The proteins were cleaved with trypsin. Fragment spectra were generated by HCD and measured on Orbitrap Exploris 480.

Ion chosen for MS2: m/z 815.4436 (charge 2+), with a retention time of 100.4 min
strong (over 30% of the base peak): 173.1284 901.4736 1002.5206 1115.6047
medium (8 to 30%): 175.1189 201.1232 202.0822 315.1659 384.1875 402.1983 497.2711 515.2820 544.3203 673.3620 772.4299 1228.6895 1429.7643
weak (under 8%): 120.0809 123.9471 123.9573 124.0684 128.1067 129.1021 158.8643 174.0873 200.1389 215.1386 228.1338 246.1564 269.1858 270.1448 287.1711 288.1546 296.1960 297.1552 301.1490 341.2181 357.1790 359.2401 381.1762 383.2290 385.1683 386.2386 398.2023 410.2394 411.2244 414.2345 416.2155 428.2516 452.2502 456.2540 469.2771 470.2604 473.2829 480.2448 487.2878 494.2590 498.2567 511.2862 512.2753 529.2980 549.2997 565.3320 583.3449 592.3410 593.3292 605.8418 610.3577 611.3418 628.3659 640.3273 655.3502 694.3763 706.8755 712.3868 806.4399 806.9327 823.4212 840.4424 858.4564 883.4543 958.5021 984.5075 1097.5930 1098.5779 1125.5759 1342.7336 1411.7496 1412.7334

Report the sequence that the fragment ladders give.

The precursor at m/z 815.4436 with charge 2+ has a neutral mass of 1628.873 Da.

Reading the y ions from the C-terminus, with water plus a proton (19.018) as the start:
y1 175.1189: +156.1011 = R
y2 246.1564: +71.0375 = A
y3 359.2401: +113.0837 = L/I
y4 473.2829: +114.0428 = N
y5 544.3203: +71.0374 = A
y6 673.3620: +129.0417 = E
y7 772.4299: +99.0679 = V
y8 901.4736: +129.0437 = E
y9 1002.5206: +101.0470 = T
y10 1115.6047: +113.0841 = L/I
y11 1228.6895: +113.0848 = L/I
y12 1342.7336: +114.0441 = N
y13 1429.7643: +87.0307 = S
From the last y ion to the intact peptide (MH+): 200.12 = perhaps L/I + S, or T + V (order unknown)

b series read N-terminus first; origin at a proton (1.007):
b2 201.1232: +200.1159 = perhaps L/I + S, or T + V (order unknown)
b3 288.1546: +87.0314 = S
b4 402.1983: +114.0437 = N
b5 515.2820: +113.0837 = L/I
b6 628.3659: +113.0839 = L/I
b8 858.4564: +230.0905 = perhaps E + T, or M + V (order unknown)

These singly charged ions give only part of the sequence: [200.1159 Da]SNLLTEVEANLAR. Leu and Ile weigh the same, so both are written L.

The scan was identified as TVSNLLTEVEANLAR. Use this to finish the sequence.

The gap of 200.1159 is TV, calculated 200.116.
Calculated mass 1628.873 Da; observed 1628.873 Da.

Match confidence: 0.99
What each peak is: 175.1189: y1, 246.1564: y2, 359.2401: y3, 473.2829: y4, 544.3203: y5, 673.3620: y6, 772.4299: y7, 901.4736: y8, 1002.5206: y9, 1115.6047: y10, 1228.6895: y11, 1342.7336: y12, 1429.7643: y13, 201.1232: b2, 288.1546: b3, 402.1983: b4, 515.2820: b5, 628.3659: b6, 858.4564: b8, 456.2540: y4-17, 655.3502: y6-18, 883.4543: y8-18, 984.5075: y9-18, 1097.5930: y10-18, 1098.5779: y10-17, 549.2997: y10-18^2, 605.8418: y11-18^2, 1411.7496: y13-18, 1412.7334: y13-17, 706.8755: y13-17^2, 270.1448: b3-18, 384.1875: b4-18, 385.1683: b4-17, 497.2711: b5-18, 498.2567: b5-17, 610.3577: b6-18, 611.3418: b6-17, 712.3868: b7-17, 840.4424: b8-18, 173.1284: a2, 487.2878: a5, 806.4399: prec-18^2, 806.9327: prec-17^2, 174.0873: internal-SN-28, 200.1389: internal-NL-28, 202.0822: internal-SN, 215.1386: internal-LT, 228.1338: internal-NL, 297.1552: internal-SNL-18, 301.1490: internal-VSN, 315.1659: internal-SNL, 341.2181: internal-NLL, 414.2345: internal-VSNL, 428.2516: internal-SNLL